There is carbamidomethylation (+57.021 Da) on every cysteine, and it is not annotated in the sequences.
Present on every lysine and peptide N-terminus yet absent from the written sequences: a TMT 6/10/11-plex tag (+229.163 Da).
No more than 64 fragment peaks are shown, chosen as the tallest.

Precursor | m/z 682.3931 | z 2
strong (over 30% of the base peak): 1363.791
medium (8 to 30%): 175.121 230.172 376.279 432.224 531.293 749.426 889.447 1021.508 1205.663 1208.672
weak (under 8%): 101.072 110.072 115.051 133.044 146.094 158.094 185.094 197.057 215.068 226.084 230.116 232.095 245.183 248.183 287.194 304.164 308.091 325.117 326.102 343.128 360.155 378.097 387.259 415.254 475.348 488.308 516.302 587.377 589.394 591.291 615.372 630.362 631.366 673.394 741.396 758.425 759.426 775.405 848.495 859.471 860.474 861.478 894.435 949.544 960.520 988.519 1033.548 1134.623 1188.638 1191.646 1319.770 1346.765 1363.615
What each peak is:
- y1+ +K, 376.279
- y2+ +V, 475.348
- y3+ +N, 589.394
- y4+ +C, 749.426
- y5+ +V, 848.495
- y6+ +T, 949.544
- b1+ +G, 287.194
- b2+ +Q, 415.254
- b3+ +T, 516.302
- b4+ +V, 615.372
- b5+ +C, 775.405
- b6+ +N, 889.447
- b7+ +V, 988.519
- a2+, 387.259
- a3+, 488.308
- a4+, 587.377
- a7+, 960.520
- p-H2O++, 673.394
- p+, 1363.791
- immonium Q, 101.072
- immonium C(cam), 133.044
- intact tag, 230.172
Ranking:
1. GQTVCNVK: 99%
Formula: C52[13C]8H104N14[15N]2O17S | Monoisotopic mass: 1362.7695 Da | Mass error: +1.6 ppm | Bonds covered: 7 of 7 | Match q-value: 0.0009 | Protein: Nuclear pore complex protein Nup205 (NUP205, Q92621) | Species: Homo sapiens | Measured neutral mass: 1362.772 Da

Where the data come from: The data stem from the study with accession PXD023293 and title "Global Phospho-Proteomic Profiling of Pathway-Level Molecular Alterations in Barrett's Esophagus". Taxonomy: Homo sapiens. Sample conditions: material: esophageal biopsy; multiplexed: Barrett's esophagus, paired adjacent normal and non-Barrett's control biopsies. Peptides were generated by digestion with trypsin. The data come from Q Exactive HF-X. These are deconvoluted peaks, so an ion of higher charge, the precursor included, can appear at its 1+ m/z.